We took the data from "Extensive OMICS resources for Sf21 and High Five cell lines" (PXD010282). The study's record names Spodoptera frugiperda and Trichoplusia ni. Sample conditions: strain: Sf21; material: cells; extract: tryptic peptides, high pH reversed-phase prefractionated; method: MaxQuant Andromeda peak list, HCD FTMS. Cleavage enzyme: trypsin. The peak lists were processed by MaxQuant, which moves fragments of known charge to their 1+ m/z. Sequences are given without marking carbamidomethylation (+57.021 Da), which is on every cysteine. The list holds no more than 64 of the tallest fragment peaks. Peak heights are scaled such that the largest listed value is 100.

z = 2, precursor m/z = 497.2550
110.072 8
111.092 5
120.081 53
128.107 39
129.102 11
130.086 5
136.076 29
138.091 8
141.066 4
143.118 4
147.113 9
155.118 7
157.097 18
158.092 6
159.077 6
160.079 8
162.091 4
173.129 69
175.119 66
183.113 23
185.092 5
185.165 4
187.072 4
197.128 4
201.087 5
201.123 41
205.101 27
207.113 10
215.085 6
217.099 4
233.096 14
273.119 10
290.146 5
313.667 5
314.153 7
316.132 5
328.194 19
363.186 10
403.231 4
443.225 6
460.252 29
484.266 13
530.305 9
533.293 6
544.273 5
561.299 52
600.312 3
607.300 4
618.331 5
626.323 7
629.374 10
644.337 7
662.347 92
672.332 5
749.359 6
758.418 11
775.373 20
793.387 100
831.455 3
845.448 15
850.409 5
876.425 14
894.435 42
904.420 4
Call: VTMTTGLDR (confidence 99%)
Mods: none
Formula: C40H72N12O15S
Calculated mass: 992.4961 Da
Error: -0.6 ppm
Explained intensity: 63%
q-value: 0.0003
Measured neutral mass: 992.495 Da
What each peak is: y7 = 793.387, y6 = 662.347, a2 = 173.129, y1 = 175.119, y5 = 561.299, y8 = 894.435, b2 = 201.123, y4 = 460.252, internal-TM-CO = 205.101, b2-H2O = 183.113, y7-H2O = 775.373, internal-TM = 233.096, y8-H2O = 876.425, y2-NH3 = 273.119, b3-H2O = 314.153, y6-H2O = 644.337, internal-TG = 159.077, y1-NH3 = 158.092, internal-TM-H2O = 215.085, y4-NH3 = 443.225, y2 = 290.146, y5-NH3 = 544.273, internal-TG-H2O = 141.066, y3 = 403.231